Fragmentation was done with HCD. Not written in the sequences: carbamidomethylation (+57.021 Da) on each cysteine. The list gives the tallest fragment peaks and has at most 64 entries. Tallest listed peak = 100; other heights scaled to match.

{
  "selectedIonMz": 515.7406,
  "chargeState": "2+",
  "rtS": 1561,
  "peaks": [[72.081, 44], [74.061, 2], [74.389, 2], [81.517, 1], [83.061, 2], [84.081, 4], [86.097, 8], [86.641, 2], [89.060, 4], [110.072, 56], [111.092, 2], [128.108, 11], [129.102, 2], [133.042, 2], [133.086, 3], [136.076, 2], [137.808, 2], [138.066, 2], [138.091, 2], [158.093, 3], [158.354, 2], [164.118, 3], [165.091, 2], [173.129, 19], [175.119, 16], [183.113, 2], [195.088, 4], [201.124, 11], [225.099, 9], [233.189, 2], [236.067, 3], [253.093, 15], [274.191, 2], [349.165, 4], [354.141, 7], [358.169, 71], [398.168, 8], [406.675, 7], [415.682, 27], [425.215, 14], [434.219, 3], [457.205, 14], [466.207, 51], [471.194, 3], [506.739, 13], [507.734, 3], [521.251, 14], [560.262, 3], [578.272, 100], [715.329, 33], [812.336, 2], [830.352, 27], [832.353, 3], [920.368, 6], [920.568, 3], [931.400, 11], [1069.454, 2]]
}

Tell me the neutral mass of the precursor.
With 1.00728 as the proton mass, (m/z − 1.00728) × 2 = 1029.467 Da.

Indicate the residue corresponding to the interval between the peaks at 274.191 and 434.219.
The spacing comes out at 160.028. That corresponds to cysteine (C) with carbamidomethylation, residue mass 160.031.

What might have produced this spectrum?
VTDHGSCVR 0.99

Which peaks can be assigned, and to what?
* 578.272 = y5
* 358.169 = y6^2
* 110.072 = Imm-H
* 466.207 = y8^2
* 72.081 = Imm-V
* 715.329 = y6
* 830.352 = y7
* 415.682 = y7^2
* 173.129 = a2
* 175.119 = y1
* 253.093 = internal-DH
* 521.251 = y4
* 457.205 = y8-18^2
* 506.739 = p-18^2
* 201.124 = b2
* 931.400 = y8
* 225.099 = internal-DH-28
* 406.675 = y7-18^2
* 354.141 = internal-TDH
* 349.165 = y6-18^2
* 195.088 = internal-HG
* 560.262 = y5-18
* 434.219 = y3
* 158.093 = y1-17
* 274.191 = y2
* 183.113 = b2-18
* 74.061 = Imm-T
* 133.042 = Imm-C(cam)

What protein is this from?
Epidermal growth factor receptor (EGFR, P00533), residues 301 to 309.

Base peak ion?
m/z 578.272 corresponds to y5, i.e. the last 5 residues (GSCVR), charge 1+.

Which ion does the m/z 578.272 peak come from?
Peak m/z 578.272 -> y5: the last 5 residues (GSCVR), charge 1+.

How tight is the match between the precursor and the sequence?
The computed m/z is 515.7404; the error is therefore +0.5 ppm.